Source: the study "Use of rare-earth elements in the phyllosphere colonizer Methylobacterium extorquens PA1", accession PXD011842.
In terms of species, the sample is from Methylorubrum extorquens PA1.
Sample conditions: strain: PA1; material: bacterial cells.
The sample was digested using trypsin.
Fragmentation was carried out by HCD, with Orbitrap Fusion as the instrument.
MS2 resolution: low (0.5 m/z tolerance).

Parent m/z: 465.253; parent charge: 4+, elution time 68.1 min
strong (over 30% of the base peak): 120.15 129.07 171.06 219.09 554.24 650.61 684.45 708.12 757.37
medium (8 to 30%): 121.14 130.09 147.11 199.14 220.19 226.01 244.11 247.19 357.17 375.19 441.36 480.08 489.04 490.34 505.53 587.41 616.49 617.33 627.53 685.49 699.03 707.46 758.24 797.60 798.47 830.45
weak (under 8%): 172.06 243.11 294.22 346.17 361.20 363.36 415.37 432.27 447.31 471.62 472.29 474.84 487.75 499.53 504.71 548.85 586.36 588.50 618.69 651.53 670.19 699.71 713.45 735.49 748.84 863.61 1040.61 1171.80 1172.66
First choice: VVFVNKMDKIGADFFK
ID confidence: 99%
Modified residues: none
Formula: C88H136N20O22S
Monoisotopic mass: 1856.9859 Da
Matched intensity: 56%
Cleavages seen: 13 of 15
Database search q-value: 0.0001
Species: Methylorubrum extorquens
Neutral mass: 1856.983 Da
Stretches of unproven order: D8-K9, A12-D13
What each peak is: 147.11 is y1, 294.22 is y2, 441.36 is y3, 627.53 is y5, 684.45 is y6, 797.60 is y7, 1040.61 is y9, 1171.80 is y10, 586.36 is y10++, 650.61 is y11++, 707.46 is y12++, 472.29 is y12+++, 757.37 is y13++, 830.45 is y14++, 554.24 is y14+++, 587.41 is y15+++, 199.14 is b2, 346.17 is b3, 616.49 is b11++, 129.07 is y1-H2O, 171.06 is a2, 120.15 is immonium F, 685.49 is y6 isotope, 798.47 is y7 isotope